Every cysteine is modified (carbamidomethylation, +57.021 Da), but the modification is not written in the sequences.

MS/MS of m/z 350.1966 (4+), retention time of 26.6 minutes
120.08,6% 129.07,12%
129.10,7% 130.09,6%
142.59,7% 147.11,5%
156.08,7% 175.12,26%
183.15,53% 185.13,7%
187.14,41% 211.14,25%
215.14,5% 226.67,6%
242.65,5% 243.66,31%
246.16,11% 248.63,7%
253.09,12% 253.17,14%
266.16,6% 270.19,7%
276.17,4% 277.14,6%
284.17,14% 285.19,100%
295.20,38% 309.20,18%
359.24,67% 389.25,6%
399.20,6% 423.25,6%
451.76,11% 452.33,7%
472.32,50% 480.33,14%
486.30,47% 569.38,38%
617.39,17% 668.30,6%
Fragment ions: 129.10 (y1-18) | 130.09 (y1-17) | 142.59 (y2^2) | 147.11 (y1) | 175.12 (b3-18^2) | 248.63 (y4^2) | 253.17 (b2-17) | 266.16 (y2-18) | 270.19 (b2) | 277.14 (y5^2) | 284.17 (y2) | 309.20 (b5^2) | 399.20 (y3) | 423.25 (b7^2) | 451.76 (b8^2) | 452.33 (a4) | 480.33 (b4) | 617.39 (b5) | 668.30 (y6)
Best hit: LRPLHIDGPDHK
Confidence: 99%
Runners-up: -
Chemical formula: C62H100N20O17
Theoretical neutral mass: 1396.7575 Da
Matched intensity: 25%
Backbone bonds with an ion: 9 of 11
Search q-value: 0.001
From protein: Beta-crystallin B3 (CRYBB3, P19141)
Residues: 104-115
Taxon: Bos taurus
Precursor neutral mass: 1396.757 Da
Cleavage: one end was not made by the enzyme
Order taken from the database: L1-R2, P3-L4

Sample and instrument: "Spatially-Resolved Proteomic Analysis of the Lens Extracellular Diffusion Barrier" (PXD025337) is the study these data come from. Taxonomy: Bos taurus. Peptides were generated by digestion with trypsin. Precursors were fragmented using HCD; instrument: Q Exactive Plus.